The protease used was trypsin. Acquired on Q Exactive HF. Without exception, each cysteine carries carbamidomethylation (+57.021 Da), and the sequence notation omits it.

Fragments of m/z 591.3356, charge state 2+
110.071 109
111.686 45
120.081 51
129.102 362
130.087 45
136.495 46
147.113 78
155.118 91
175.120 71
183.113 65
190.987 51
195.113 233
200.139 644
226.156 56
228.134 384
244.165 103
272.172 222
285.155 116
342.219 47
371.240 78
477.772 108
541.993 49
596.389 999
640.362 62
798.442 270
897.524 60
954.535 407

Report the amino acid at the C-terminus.
That is arginine (R).

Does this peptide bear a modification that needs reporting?
Negative.

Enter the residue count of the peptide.
A total of 11 residues.

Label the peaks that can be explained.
{"y1+": 175.12, "y2+": 272.17, "y3+": 371.24, "y5+": 596.39, "y7+": 798.44, "y8+": 897.52, "y9+": 954.54, "y9++": 477.77, "b2+": 228.13, "b3+": 285.16, "a2+": 200.14, "internal-PK": 226.16}

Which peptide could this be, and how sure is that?
NLGVSDPKVPR
Assignment confidence: 99%

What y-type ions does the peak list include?
y1, y2, y3, y5, y7, y8 and y9.

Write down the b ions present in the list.
b2 and b3.